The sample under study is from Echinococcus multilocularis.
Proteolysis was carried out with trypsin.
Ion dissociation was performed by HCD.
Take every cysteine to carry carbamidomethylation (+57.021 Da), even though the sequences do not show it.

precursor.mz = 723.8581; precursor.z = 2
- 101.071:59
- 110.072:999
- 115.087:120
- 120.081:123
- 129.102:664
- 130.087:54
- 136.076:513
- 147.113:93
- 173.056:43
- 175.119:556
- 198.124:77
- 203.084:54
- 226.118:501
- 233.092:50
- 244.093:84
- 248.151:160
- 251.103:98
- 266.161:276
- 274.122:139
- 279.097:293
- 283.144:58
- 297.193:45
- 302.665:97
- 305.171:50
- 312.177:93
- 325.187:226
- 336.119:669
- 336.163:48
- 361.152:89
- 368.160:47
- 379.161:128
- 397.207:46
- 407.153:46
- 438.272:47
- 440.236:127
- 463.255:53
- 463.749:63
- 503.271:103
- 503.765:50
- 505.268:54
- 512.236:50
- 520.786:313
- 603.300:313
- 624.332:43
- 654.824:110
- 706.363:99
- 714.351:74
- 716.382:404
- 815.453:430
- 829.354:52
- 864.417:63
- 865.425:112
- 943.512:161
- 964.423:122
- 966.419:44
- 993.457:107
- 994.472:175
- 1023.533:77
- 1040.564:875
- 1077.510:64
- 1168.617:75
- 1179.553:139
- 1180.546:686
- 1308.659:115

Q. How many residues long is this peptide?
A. Residue count: 12.

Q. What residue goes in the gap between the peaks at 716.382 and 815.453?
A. The observed gap, 99.071, agrees with the residue mass of valine (V), 99.068.

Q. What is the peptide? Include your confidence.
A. YDGAPQVIYQHR (confidence 99%)

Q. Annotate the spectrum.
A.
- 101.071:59 imm Q
- 110.072:999 imm H
- 115.087:120 unassigned
- 120.081:123 unassigned
- 129.102:664 unassigned
- 130.087:54 unassigned
- 136.076:513 imm Y
- 147.113:93 unassigned
- 173.056:43 int(DG)
- 175.119:556 y(1)
- 198.124:77 int(PQ-CO)
- 203.084:54 unassigned
- 226.118:501 int(PQ)
- 233.092:50 unassigned
- 244.093:84 int(DGA)
- 248.151:160 unassigned
- 251.103:98 a(2)
- 266.161:276 unassigned
- 274.122:139 unassigned
- 279.097:293 b(2)
- 283.144:58 unassigned
- 297.193:45 unassigned
- 302.665:97 unassigned
- 305.171:50 unassigned
- 312.177:93 y(2)
- 325.187:226 int(PQV)
- 336.119:669 b(3)
- 336.163:48 unassigned
- 361.152:89 unassigned
- 368.160:47 unassigned
- 379.161:128 a(4)
- 397.207:46 unassigned
- 407.153:46 b(4)
- 438.272:47 int(PQVI)
- 440.236:127 y(3)
- 463.255:53 unassigned
- 463.749:63 y(7)-NH3++
- 503.271:103 unassigned
- 503.765:50 unassigned
- 505.268:54 unassigned
- 512.236:50 unassigned
- 520.786:313 y(8)++
- 603.300:313 y(4)
- 624.332:43 unassigned
- 654.824:110 unassigned
- 706.363:99 unassigned
- 714.351:74 unassigned
- 716.382:404 y(5)
- 815.453:430 y(6)
- 829.354:52 unassigned
- 864.417:63 unassigned
- 865.425:112 unassigned
- 943.512:161 y(7)
- 964.423:122 unassigned
- 966.419:44 unassigned
- 993.457:107 unassigned
- 994.472:175 unassigned
- 1023.533:77 y(8)-NH3
- 1040.564:875 y(8)
- 1077.510:64 unassigned
- 1168.617:75 y(10)
- 1179.553:139 unassigned
- 1180.546:686 unassigned
- 1308.659:115 unassigned

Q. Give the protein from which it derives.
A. Arp2/3 complex 34 kDa subunit (EmuJ_000359700, A0A068Y321), residues 203 to 214.

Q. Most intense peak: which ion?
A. m/z 110.072: imm H, the immonium ion of histidine.

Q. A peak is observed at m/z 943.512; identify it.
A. mz=943.512; ion=y(7); description=the last 7 residues (QVIYQHR), charge 1+

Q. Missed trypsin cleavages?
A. No, none.